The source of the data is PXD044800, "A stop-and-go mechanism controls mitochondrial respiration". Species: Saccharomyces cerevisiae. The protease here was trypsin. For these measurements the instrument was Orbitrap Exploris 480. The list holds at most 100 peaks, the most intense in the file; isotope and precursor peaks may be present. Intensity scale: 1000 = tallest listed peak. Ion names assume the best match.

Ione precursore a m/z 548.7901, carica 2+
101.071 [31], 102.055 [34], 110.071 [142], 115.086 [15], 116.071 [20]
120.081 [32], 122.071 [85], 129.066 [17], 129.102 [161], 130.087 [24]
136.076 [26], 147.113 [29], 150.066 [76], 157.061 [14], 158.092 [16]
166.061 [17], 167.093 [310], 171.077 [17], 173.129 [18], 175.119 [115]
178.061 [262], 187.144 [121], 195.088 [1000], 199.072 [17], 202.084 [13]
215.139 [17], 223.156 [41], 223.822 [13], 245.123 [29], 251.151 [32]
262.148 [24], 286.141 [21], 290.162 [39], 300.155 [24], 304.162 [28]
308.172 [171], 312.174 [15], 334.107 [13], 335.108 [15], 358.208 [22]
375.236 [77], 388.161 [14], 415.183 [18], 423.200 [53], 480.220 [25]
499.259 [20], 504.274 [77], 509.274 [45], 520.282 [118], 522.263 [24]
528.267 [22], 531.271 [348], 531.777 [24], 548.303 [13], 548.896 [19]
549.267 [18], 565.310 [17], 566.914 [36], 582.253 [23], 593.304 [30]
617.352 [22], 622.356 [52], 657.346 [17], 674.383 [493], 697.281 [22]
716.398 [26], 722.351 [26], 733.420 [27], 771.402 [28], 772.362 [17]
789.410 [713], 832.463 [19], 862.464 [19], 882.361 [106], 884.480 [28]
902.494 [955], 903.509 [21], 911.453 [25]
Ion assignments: 175.119 -> y1 | 262.148 -> y2 | 375.236 -> y3 | 504.274 -> y4 | 674.383 -> y6 | 789.410 -> y7 | 902.494 -> y8 | 520.282 -> y9++ | 195.088 -> b2 | 308.172 -> b3 | 423.200 -> b4 | 480.220 -> b5 | 593.304 -> b6 | 722.351 -> b7 | 158.092 -> y1-NH3 | 245.123 -> y2-NH3 | 358.208 -> y3-NH3 | 771.402 -> y7-H2O | 884.480 -> y8-H2O | 290.162 -> b3-H2O | 167.093 -> a2 | 565.310 -> a6 | 223.156 -> int HL-CO | 251.151 -> int HL | 286.141 -> int LDG | 300.155 -> int GIE | 415.183 -> int DGIE | 102.055 -> imm. E | 110.071 -> imm. H
Candidate: GHLDGIELSR, 99%
Mods: none
Chemical formula: C46H77N15O16
Precursor error: -1.5 ppm
Share of listed intensity explained: 69%
Bonds covered: 9 of 9
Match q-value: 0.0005
From protein: ATP synthase subunit alpha, mitochondrial (ATP1, P07251)
Residues: 488-497
Taxon: Saccharomyces cerevisiae
Order not fixed by the main ion series: none